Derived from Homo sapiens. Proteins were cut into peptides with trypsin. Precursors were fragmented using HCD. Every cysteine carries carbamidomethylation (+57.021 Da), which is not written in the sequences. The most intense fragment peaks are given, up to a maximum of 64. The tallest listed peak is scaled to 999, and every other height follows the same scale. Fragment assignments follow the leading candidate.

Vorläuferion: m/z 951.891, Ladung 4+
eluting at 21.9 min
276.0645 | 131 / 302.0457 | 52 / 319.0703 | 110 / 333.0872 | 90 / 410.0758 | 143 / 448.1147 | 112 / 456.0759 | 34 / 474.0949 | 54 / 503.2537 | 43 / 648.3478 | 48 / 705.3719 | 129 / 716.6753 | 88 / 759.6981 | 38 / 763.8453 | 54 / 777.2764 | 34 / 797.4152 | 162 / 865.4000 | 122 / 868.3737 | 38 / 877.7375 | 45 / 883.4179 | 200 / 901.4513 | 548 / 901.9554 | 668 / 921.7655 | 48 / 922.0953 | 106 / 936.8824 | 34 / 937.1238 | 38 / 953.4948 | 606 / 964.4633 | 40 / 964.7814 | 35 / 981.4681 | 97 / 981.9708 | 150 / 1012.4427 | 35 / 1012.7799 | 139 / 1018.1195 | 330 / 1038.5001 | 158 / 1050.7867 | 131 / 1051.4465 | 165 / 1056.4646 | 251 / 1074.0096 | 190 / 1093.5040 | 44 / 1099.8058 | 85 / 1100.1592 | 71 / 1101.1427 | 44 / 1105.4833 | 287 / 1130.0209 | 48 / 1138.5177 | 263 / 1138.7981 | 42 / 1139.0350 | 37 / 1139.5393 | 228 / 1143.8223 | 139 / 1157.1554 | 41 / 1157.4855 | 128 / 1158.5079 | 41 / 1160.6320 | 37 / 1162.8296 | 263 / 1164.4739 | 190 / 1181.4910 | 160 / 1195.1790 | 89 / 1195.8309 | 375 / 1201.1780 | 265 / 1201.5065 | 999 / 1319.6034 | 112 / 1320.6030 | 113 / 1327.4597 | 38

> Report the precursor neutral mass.
Applying (m/z − 1.00728) × 4 yields 3803.535 Da.

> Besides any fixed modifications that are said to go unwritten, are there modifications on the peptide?
Yes. On the peptide: carbamylation on the N-terminus.

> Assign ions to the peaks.
- y5, 648.3478
- y6 +G, 705.3719
- y7 +C, 865.4000
- y8 +V, 964.4633
- y9 +E, 1093.5040
- y11 +PE, 1319.6034
- y15++, 901.4513
- y16++ +C, 981.4681
- y17++ +N, 1038.5001
- y18++ +A, 1074.0096
- y19++ +E, 1138.5177
- y22+++ +RTD, 883.4179
- y23+++ +D, 921.7655
- y24+++ +E, 964.7814
- y25+++ +C, 1018.1195
- y26+++ +D, 1056.4646
- y27+++ +F, 1105.4833
- y28+++ +D, 1143.8223
- y29+++ +G, 1162.8296
- y30+++ +D, 1201.1780
- b2 +[Carbamyl]-CD, 319.0703
- b19+++, 777.2764
- y19-NH3++, 1130.0209
- y15++ isotope, 901.9554
- y23+++ isotope, 922.0953
- y16++ isotope, 981.9708
- y30+++ isotope, 1201.5065
- y11 isotope, 1320.6030

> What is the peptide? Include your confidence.
[Carbamyl]-CDGDFDCEDRTDEANCPTKRPEEVCGPTQFR
Match confidence: very strong

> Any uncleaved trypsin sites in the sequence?
Count: 2. Location: after R10 and K19.

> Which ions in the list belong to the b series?
b2 and b19.